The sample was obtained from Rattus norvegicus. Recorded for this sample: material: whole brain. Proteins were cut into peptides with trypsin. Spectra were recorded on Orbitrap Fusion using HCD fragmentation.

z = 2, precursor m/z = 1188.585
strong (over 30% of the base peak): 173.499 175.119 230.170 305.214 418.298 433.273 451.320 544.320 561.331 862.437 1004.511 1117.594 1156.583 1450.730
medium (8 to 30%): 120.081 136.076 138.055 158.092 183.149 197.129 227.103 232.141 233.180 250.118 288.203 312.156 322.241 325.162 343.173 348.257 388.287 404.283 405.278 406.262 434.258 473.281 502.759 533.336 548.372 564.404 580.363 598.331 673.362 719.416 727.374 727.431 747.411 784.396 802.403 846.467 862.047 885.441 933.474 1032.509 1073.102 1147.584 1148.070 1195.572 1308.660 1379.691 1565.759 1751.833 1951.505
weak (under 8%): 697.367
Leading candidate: [TMTpro]-QQWDAAIYFM[Oxidation]EEALQGR
How sure: 99%
Monoisotopic mass: 2375.1541 Da
Share of listed intensity explained: 58%
Cleavages seen: 13 of 16
Taxon: Rattus norvegicus
Order not fixed by the main ion series: Y8-M10, L14-Q15
Explained peaks: 120.081: imm. F; 136.076: imm. Y; 158.092: y1-NH3; 175.119: y1; 232.141: y2; 305.214: whole tag; 343.173: y3-NH3; 405.278: a1; 433.273: b1; 473.281: y4; 533.336: a2; 544.320: y5; 561.331: b2; 673.362: y6; 719.416: a3; 747.411: b3; 784.396: y7-H2O; 802.403: y7; 862.437: b4; 885.441: y8-CH4SO; 933.474: b5; 1004.511: b6; 1032.509: y9-CH4SO; 1117.594: b7; 1156.583: precursor-CH4SO 2+; 1195.572: y10-CH4SO; 1308.660: y11-CH4SO; 1379.691: y12-CH4SO; 1450.730: y13-CH4SO; 1565.759: y14-CH4SO; 1751.833: y15-CH4SO